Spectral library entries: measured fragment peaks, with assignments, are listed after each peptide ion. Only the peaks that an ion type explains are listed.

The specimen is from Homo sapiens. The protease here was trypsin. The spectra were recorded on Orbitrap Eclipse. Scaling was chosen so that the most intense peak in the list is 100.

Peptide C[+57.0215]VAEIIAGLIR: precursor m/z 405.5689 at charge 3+
(158.0924 1) [y1-NH3]
(175.1189 9) [y1]
(185.1284 1) [int IA]
(201.0869 3) [int AE]
(201.1471 1) [y3 2+]
(232.1114 13) [a2]
(242.1499 5) [int IAG]
(260.1063 17) [b2]
(265.1764 5) [y5 2+]
(271.1764 5) [y2-NH3]
(288.2030 9) [y2]
(300.1553 2) [int VAE]
(314.1710 6) [int AEI]
(331.1433 16) [b3]
(355.2340 1) [int IIAG]
(401.2870 8) [y3]
(413.2393 2) [int VAEI]
(432.1910 5) [a4]
(441.2820 2) [y4-NH3]
(442.1754 3) [b4-H2O]
(458.3084 62) [y4]
(460.1859 43) [b4]
(512.3191 2) [y5-NH3]
(529.3453 100) [y5]
(545.2749 8) [a5]
(555.2594 4) [b5-H2O]
(573.2698 30) [b5]
(642.4293 7) [y6]
(686.3535 5) [b6]
Estimated probability: 99%

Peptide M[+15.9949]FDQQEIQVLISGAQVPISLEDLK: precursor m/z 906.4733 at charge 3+
(344.1557 8) [int SGAQ]
(655.3284 6) [int PISLED]
(704.3810 11) [y6]
(795.2960 11) [b6]
(908.3795 11) [b7]
(914.5171 100) [y8]
(1013.5854 27) [y9]
(1036.4381 18) [b8]
(1124.6188 5) [y10-NH3]
(1135.5066 29) [b9]
(1141.6436 17) [y10]
(1212.6808 10) [y11]
(1248.5903 15) [b10]
(1269.7019 27) [y12]
(1356.7338 30) [y13]
(1361.6735 8) [b11]
(1469.8175 8) [y14]
(1470.8203 8) [y14 M+1]
Estimated probability: 99%

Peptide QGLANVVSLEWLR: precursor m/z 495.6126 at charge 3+
(159.0916 2) [W immonium]
(173.1283 7) [int SL-CO]
(175.1188 5) [y1]
(186.0872 2) [b2]
(201.1232 4) [int SL]
(282.1448 2) [b3-NH3]
(288.2029 3) [y2]
(299.1713 3) [b3]
(353.1818 2) [b4-NH3]
(358.7079 2) [y5 2+]
(370.2084 2) [b4]
(402.2240 3) [y6 2+]
(457.2559 2) [y3-NH3]
(466.2406 5) [b5-H2O]
(467.2246 8) [b5-NH3]
(474.2821 17) [y3]
(484.2511 16) [b5]
(555.3244 4) [a6]
(565.3089 8) [b6-H2O]
(566.2928 28) [b6-NH3]
(583.3193 29) [b6]
(603.3243 29) [y4]
(665.3613 2) [b7-NH3]
(682.3876 3) [b7]
(716.4082 14) [y5]
(751.4087 5) [b8-H2O]
(769.4189 2) [b8]
(785.4296 3) [y6-H2O]
(803.4398 100) [y6]
(902.5081 9) [y7]
Estimated probability: 99%